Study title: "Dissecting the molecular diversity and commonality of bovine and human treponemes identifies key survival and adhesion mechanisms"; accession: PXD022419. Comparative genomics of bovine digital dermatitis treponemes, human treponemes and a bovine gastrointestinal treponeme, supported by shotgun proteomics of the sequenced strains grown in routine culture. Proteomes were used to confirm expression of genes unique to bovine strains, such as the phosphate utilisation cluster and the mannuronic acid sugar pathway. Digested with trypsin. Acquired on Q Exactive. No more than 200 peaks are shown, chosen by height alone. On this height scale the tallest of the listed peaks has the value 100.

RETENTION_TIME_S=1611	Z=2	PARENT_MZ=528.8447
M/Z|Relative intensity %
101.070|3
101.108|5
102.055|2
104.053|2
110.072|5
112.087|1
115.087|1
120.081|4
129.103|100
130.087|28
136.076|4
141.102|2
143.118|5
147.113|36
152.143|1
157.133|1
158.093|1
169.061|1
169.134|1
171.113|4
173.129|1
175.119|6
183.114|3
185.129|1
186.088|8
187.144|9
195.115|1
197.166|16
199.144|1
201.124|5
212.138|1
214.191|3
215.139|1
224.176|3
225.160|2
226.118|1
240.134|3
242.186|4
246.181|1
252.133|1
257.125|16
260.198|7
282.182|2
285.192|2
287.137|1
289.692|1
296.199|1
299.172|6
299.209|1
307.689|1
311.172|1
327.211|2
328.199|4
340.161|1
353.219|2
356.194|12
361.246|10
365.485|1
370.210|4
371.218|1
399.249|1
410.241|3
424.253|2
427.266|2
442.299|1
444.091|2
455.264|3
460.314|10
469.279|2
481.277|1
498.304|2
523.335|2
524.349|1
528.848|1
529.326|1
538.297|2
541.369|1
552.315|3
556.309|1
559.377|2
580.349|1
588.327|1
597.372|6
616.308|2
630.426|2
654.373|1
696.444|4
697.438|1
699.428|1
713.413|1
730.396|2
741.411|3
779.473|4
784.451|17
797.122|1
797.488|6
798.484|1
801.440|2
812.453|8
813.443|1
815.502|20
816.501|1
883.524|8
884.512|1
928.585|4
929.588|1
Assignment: KIGQAVVTIK (very high)
Modified residues: none | Elemental formula: C48H89N13O13 | Matched intensity: 63% | Backbone bonds with an ion: 9 of 9 | Neutral mass: 1055.675 Da
Fragment ions: 101.070 -> imm(Q), 101.108 -> a1, 129.103 -> y1-H2O, 130.087 -> y1-NH3, 147.113 -> y1, 214.191 -> a2, 224.176 -> b2-H2O, 225.160 -> b2-NH3, 242.186 -> b2, 257.125 -> internal-GQA, 260.198 -> y2, 282.182 -> b3-NH3, 299.172 -> internal-IGQ, 299.209 -> b3, 356.194 -> internal-GQAV, 361.246 -> y3, 370.210 -> internal-IGQA, 399.249 -> b8++, 410.241 -> b4-NH3, 427.266 -> b4, 442.299 -> y4-H2O, 460.314 -> y4, 481.277 -> b5-NH3, 498.304 -> b5, 541.369 -> y5-H2O, 559.377 -> y5, 580.349 -> b6-NH3, 597.372 -> b6, 630.426 -> y6, 696.444 -> b7, 779.473 -> b8-H2O, 797.488 -> b8, 815.502 -> y8, 816.501 -> y8 13C, 928.585 -> y9, 929.588 -> y9 13C